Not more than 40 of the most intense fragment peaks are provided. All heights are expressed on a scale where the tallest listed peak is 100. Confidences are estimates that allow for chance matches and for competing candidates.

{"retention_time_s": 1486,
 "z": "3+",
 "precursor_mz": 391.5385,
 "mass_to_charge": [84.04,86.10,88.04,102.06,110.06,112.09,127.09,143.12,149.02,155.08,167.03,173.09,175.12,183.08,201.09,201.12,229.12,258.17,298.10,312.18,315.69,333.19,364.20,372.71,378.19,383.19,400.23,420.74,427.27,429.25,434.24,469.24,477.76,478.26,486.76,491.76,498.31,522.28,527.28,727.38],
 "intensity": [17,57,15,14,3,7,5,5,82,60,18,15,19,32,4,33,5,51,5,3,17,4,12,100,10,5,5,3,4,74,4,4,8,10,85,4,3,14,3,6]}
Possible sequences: {"EADINDALRR": "99%"}
Chemical formula: C47H81N17O18
Monoisotopic mass: 1171.5945 Da
Intensity explained: 74%
Backbone bonds with an ion: 7 of 9
Taxon: Paracoccus denitrificans
Order taken from the database: A7-R9
Fragment matches: 84.04 (imm. E-H2O), 86.10 (imm. L/I), 88.04 (imm. D), 102.06 (a1), 112.09 (imm. R-NH3), 173.09 (a2), 175.12 (y1), 183.08 (b2-H2O), 201.09 (b2), 201.12 (int(DI-CO)), 229.12 (int(DI)), 258.17 (y4++), 298.10 (b3-H2O), 315.69 (y5++), 364.20 (y6-NH3++), 372.71 (y6++), 420.74 (y7-NH3++), 427.27 (y3-NH3), 429.25 (y7++), 477.76 (y8-H2O++), 478.26 (y8-NH3++), 486.76 (y8++), 498.31 (y4-NH3), 522.28 (y9++), 727.38 (y6-NH3)

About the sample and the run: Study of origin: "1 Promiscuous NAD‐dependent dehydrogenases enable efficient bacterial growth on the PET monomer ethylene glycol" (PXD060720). The specimen is from Paracoccus denitrificans SD1. Experimental condition: material: cells. Digestion of the proteins employed trypsin. Setup: Orbitrap Exploris 480, HCD.